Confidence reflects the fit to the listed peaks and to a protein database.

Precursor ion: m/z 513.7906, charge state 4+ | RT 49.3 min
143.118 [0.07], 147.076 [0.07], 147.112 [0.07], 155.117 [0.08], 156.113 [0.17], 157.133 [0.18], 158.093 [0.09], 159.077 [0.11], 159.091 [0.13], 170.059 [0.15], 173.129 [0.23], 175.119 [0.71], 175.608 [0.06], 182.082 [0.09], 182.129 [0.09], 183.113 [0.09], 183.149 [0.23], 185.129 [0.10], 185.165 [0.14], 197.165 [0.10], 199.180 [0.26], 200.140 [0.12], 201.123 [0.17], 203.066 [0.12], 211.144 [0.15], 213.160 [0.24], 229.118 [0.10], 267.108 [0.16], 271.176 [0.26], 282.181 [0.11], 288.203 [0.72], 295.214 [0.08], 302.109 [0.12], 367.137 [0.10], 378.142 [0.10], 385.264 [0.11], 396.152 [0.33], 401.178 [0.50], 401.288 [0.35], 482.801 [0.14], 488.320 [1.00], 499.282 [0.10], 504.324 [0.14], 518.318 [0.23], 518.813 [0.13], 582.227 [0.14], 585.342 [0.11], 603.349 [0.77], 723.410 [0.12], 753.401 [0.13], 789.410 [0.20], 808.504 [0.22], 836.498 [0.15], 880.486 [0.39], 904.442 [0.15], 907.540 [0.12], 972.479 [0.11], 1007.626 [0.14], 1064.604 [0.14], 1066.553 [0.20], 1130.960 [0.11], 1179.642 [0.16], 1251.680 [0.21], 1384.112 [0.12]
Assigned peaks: 175.119 -> y1, 288.203 -> y2, 401.288 -> y3, 488.320 -> y4, 603.349 -> y5, 789.410 -> y7, 904.442 -> y8, 200.140 -> b2, 482.801 -> b9(2+), 518.318 -> b10(2+), 158.093 -> y1-NH3, 271.176 -> y2-NH3, 585.342 -> y5-H2O, 182.129 -> b2-H2O, 183.113 -> b2-NH3, 295.214 -> b3-H2O, 157.133 -> internal AL-CO, 173.129 -> internal SI-CO, 183.149 -> internal PI-CO, 185.129 -> internal AL, 201.123 -> internal SI, 203.066 -> internal DS, 211.144 -> internal PI, 229.118 -> internal ID, 282.181 -> internal PIA
Putative peptide: KALADVRPIAIDDADSIIR
Estimated probability: 99%
Theoretical neutral mass: 2051.1375 Da | Precursor error: -2.0 ppm | Matched intensity: 52% | Bond coverage: 10 of 18 | Protein match: homocitrate synthase (MMYC01_204791, A0A175W3F7) | Organism: Madurella mycetomatis | Precursor neutral mass: 2051.133 Da

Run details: This one is from Madurella mycetomatis. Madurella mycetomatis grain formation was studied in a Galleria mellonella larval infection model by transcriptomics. Experimental condition: strain: MM55; material: mycelia; treatment: iron limitation; time: 7 days; medium: iron-deplete yeast nitrogen base with glucose and glutamine, pH 6.5; extract: SDS lysate, FASP tryptic digest. The digestion used trypsin. Run on Q Exactive, fragmented with HCD.